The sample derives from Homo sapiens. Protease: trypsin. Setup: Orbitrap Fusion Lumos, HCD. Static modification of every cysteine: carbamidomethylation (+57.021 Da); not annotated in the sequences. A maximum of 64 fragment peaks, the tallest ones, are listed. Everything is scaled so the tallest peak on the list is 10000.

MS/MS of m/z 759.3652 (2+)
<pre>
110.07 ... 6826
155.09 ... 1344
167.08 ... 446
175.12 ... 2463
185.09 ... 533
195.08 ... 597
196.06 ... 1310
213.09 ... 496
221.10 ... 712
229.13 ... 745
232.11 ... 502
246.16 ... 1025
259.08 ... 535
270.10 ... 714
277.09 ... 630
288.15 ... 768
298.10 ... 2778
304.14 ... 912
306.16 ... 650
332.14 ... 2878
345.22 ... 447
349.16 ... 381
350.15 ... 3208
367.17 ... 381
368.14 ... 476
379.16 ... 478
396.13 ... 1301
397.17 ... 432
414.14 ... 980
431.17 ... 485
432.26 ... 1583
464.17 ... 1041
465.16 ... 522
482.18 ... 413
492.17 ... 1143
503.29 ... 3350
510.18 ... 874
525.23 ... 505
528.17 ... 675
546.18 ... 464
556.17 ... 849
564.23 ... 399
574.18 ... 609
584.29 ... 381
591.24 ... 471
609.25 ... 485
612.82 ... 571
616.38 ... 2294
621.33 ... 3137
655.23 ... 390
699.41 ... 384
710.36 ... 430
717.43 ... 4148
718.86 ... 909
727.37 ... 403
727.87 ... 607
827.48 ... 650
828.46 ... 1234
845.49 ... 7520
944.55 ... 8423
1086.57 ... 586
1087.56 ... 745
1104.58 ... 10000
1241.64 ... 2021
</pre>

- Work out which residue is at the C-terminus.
  R, that is, arginine.

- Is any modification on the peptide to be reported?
  Yes, the following: oxidation on M2.

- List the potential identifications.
  EM(ox)HCVQTIASVAR
Match probability: 99%

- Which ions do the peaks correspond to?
  110.07 = imm H | 175.12 = y1+ | 213.09 = b2-CH4SO+ | 229.13 = y2-NH3+ | 246.16 = y2+ | 259.08 = b2-H2O+ | 270.10 = int HC-CO | 277.09 = b2+ | 298.10 = int HC | 345.22 = y3+ | 350.15 = b3-CH4SO+ | 396.13 = b3-H2O+ | 397.17 = int HCV | 414.14 = b3+ | 432.26 = y4+ | 503.29 = y5+ | 510.18 = b4-CH4SO+ | 525.23 = int HCVQ | 546.18 = a4+ | 556.17 = b4-H2O+ | 574.18 = b4+ | 612.82 = y11-NH3++ | 616.38 = y6+ | 621.33 = y11++ | 655.23 = b5-H2O+ | 699.41 = y7-H2O+ | 717.43 = y7+ | 727.37 = precursor-CH4SO++ | 727.87 = precursor-CH4SO++ iso1 | 827.48 = y8-H2O+ | 828.46 = y8-NH3+ | 845.49 = y8+ | 944.55 = y9+ | 1086.57 = y10-H2O+ | 1087.56 = y10-NH3+ | 1104.58 = y10+ | 1241.64 = y11+

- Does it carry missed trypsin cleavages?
  It has none.

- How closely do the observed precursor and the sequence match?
  The calculated m/z equals 759.3636; accordingly, the error equals +2.1 ppm.